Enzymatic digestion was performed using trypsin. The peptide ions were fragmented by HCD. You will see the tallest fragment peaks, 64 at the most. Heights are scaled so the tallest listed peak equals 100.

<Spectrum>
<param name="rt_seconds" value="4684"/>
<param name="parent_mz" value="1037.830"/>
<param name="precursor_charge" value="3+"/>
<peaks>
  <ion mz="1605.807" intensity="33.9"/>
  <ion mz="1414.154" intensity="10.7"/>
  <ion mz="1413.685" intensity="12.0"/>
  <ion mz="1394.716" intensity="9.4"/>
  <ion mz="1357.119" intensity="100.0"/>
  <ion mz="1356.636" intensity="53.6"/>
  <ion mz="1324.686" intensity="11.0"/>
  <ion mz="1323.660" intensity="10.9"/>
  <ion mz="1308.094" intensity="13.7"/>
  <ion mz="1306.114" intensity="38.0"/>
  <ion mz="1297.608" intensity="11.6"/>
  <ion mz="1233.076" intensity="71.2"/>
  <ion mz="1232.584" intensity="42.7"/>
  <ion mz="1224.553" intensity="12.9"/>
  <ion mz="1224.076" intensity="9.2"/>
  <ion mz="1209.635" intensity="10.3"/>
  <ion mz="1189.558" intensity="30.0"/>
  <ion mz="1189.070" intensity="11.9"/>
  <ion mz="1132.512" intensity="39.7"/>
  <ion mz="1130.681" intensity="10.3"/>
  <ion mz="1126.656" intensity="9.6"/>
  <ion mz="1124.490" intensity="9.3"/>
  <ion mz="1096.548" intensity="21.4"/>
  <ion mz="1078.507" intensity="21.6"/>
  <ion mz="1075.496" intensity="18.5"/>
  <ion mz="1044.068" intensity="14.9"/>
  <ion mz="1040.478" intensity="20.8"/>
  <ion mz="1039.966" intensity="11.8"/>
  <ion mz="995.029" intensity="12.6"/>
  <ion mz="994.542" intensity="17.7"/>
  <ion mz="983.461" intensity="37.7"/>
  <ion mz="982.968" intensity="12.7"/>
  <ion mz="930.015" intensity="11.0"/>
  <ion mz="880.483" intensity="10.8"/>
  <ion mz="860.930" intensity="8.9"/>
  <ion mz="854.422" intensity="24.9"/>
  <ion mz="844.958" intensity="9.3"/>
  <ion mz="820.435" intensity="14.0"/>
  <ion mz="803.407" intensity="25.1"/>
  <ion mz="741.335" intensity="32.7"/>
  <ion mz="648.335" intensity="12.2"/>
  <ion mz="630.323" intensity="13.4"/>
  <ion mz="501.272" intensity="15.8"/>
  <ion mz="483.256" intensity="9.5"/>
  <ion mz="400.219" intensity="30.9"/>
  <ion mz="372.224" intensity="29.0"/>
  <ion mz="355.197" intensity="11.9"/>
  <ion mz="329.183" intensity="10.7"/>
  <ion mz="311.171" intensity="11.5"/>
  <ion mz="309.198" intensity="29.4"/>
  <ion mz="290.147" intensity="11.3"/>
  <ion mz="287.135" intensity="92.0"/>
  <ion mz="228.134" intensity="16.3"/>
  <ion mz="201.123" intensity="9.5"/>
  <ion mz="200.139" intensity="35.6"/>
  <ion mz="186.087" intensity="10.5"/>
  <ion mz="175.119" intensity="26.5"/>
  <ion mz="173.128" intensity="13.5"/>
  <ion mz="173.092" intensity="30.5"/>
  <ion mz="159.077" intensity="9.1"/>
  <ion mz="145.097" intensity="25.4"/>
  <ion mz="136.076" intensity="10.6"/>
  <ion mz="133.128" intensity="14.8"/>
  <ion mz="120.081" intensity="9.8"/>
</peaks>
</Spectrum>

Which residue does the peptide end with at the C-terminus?
R, arginine.

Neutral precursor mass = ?
A neutral mass of 3110.468 Da follows from (m/z − 1.00728) × 3.

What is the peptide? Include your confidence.
TANITFSLNADDENPNANLLEIC(+57.02)YKDR (very strong)

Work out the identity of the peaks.
120.081 = Imm-F, 136.076 = Imm-Y, 145.097 = a2, 173.092 = b2, 173.128 = SL-CO internal, 175.119 = y1, 186.087 = AN internal, 200.139 = NI-CO internal, 201.123 = SL internal, 228.134 = NI internal, 287.135 = b3, 290.147 = y2, 311.171 = NIT-H2O internal, 329.183 = NIT internal, 372.224 = a4, 400.219 = b4, 483.256 = b5-H2O, 501.272 = b5, 630.323 = b6-H2O, 648.335 = b6, 741.335 = y5, 803.407 = y13++, 854.422 = y6, 983.461 = y7, 1039.966 = y17++, 1075.496 = y18++, 1096.548 = y8, 1132.512 = y19++, 1189.070 = y20++, 1209.635 = y9, 1224.076 = y21-NH3++, 1232.584 = y21++, 1233.076 = y21++ isotope, 1297.608 = y22-NH3++, 1306.114 = y22++, 1323.660 = y10, 1356.636 = y23++, 1394.716 = y11, 1605.807 = y13

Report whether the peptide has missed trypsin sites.
After K25; 1 in total.